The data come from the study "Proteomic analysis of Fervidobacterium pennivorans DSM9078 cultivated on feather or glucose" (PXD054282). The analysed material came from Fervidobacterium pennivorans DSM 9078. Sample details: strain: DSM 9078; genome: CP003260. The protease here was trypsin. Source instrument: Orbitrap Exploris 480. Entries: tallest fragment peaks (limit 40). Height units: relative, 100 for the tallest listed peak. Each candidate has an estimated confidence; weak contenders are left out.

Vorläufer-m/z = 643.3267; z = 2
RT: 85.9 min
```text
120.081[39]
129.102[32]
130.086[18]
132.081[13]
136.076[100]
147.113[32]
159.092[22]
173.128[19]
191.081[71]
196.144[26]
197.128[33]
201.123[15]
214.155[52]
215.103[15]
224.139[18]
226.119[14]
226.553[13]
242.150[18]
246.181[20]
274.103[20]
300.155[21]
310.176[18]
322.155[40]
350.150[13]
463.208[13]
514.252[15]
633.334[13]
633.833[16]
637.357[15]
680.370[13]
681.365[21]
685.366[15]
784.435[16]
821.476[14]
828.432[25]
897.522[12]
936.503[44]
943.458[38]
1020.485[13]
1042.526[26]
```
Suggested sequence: YWDAIVDIYK
Est. probability: 0.99
Calculated monoisotopic mass: 1284.6390 Da
Bonds covered: 5 of 9
Source protein: Beta-galactosidase (Ferpe_0848, H9UBS1)
Protein's organism: Fervidobacterium pennivorans
Residues whose order the peaks leave open: Y1-W2, A4-I5, V6-I8
Fragment annotation: Y immonium (136.076); y8 (936.503); a2 (322.155); y1-H2O (129.102); y1 (147.113); W immonium (159.092); internal-DAI (300.155); y2 (310.176); y1-NH3 (130.086); y5 (637.357); y7 (821.476); b2 (350.150)